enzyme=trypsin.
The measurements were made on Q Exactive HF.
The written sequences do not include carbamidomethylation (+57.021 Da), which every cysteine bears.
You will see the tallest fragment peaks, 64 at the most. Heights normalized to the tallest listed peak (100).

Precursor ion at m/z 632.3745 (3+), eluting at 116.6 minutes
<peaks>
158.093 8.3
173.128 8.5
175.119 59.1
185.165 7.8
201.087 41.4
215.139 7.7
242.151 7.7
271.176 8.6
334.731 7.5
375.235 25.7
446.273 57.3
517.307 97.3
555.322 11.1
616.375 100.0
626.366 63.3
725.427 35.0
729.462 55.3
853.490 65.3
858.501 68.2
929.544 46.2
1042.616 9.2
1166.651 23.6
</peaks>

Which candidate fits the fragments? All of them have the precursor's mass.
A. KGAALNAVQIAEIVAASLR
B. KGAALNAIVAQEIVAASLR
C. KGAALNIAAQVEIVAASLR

Answer: A (KGAALNAVQIAEIVAASLR). Matched b and y fragment ions: 14 for A, 11 for B and 10 for C.

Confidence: very high
What each peak is:
mz,ion
158.093,y_1-NH3
175.119,y_1
201.087,internal-AE
242.151,internal-QI
271.176,y_2-NH3
375.235,y_3
446.273,y_4
517.307,y_5
555.322,b_6
616.375,y_6
626.366,b_7
725.427,b_8
729.462,y_7
853.490,b_9
858.501,y_8
929.544,y_9
1042.616,y_10
1166.651,b_12